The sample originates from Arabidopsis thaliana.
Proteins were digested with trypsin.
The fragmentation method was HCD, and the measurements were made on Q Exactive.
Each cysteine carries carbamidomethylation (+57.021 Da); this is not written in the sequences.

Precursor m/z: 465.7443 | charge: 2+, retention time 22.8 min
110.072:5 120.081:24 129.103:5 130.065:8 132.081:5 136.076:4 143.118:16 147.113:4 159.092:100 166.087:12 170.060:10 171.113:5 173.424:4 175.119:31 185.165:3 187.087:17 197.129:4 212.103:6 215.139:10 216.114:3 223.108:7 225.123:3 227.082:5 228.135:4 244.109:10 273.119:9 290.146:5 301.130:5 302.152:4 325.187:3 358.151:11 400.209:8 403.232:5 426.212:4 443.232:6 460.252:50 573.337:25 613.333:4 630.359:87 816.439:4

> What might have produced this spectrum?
{"GGWGLGIDR": "high, 99%"}

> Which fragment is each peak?
143.118: internal GL-CO
159.092: immonium W
171.113: internal GL
175.119: y1
216.114: internal GW-CO
228.135: internal GLG
244.109: internal GW
273.119: y2-NH3
290.146: y2
301.130: b3
358.151: b4
400.209: y7-NH3^2
403.232: y3
460.252: y4
573.337: y5
613.333: y6-NH3
630.359: y6
816.439: y7

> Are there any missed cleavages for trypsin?
Missed sites: 0.

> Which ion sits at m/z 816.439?
m/z 816.439 is due to y7, that is, the last 7 residues (WGLGIDR), charge 1+.

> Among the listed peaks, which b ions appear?
b3 and b4.